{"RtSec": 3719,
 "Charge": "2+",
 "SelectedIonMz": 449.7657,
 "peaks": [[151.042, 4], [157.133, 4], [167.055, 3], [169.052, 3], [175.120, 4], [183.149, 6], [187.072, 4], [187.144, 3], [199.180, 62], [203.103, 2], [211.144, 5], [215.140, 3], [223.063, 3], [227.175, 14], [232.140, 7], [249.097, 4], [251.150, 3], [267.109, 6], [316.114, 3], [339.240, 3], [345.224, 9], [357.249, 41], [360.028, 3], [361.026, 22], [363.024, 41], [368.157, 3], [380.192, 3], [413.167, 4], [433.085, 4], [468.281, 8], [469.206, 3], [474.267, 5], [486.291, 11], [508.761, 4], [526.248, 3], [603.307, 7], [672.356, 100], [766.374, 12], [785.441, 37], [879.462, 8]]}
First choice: LLGEEPLK - confident
Formula: C41H71N9O13 | Error: -0.3 ppm | Explained intensity: 63% | Source protein: S-adenosylmethionine:tRNA ribosyltransferase-isomerase (queA, O67043) | Taxon: Aquifex aeolicus
Fragment assignments: 183.15: internal PL-CO, 187.07: internal GE, 199.18: a2, 211.14: internal PL, 227.18: b2, 316.11: internal GEE, 339.24: y3-H2O, 357.25: y3, 413.17: internal GEEP, 468.28: y4-H2O, 486.29: y4, 672.36: y6, 785.44: y7
Probable co-eluting peptide: TTEHLYEELGR, 3+, precursor 449.89. Ions: 175.12: y1, 203.10: b2, 232.14: y2, 345.22: y3, 469.21: b4, 474.27: y4, 603.31: y5, 766.37: y6, 879.46: y7

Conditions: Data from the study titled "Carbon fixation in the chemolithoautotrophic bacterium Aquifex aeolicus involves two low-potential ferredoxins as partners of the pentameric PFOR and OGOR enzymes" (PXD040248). Derived from Aquifex aeolicus. Experimental condition: strain: VF5; material: cells; medium: SME mineral medium with H2/CO2 and thiosulfate; time: late exponential phase; extract: soluble fraction. The proteins underwent trypsin digestion. Tandem mass spectra were obtained on Q Exactive by means of HCD fragmentation.